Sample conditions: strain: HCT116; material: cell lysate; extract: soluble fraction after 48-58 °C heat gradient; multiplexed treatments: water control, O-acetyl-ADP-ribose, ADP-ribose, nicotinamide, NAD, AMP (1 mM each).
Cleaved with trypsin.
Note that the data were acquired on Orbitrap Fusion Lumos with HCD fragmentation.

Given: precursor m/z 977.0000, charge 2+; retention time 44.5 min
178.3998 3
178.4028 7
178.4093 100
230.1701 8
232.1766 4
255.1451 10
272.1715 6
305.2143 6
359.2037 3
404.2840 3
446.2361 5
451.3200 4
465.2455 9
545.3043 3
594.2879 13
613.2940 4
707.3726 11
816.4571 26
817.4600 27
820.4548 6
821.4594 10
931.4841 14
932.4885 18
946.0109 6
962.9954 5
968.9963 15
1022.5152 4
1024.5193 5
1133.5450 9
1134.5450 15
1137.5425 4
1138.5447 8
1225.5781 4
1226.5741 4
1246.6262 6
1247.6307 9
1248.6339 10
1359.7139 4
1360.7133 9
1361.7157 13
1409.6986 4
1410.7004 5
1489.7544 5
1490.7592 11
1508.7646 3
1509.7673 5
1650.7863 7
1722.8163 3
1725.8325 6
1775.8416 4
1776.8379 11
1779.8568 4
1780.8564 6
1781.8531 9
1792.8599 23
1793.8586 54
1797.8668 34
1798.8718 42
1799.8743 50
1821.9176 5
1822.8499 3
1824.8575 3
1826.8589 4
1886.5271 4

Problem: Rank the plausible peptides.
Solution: (tmtpro)-C(cam)ELLSDDSLAVSSPR
How sure: 0.99
Also possible: none

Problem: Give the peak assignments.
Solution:
- y2-NH3, 255.1451
- y2, 272.1715
- whole tag, 305.2143
- y3, 359.2037
- y4, 446.2361
- b1, 465.2455
- y5, 545.3043
- b2, 594.2879
- b3, 707.3726
- y8, 816.4571
- y8 M+1, 817.4600
- b4, 820.4548
- y9, 931.4841
- b6, 1022.5152
- y11, 1133.5450
- b7, 1137.5425
- y12, 1246.6262
- y12 M+1, 1247.6307
- y12 M+2, 1248.6339
- y13, 1359.7139
- b11-H2O, 1489.7544

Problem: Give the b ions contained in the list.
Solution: b1, b2, b3, b4, b6 and b7.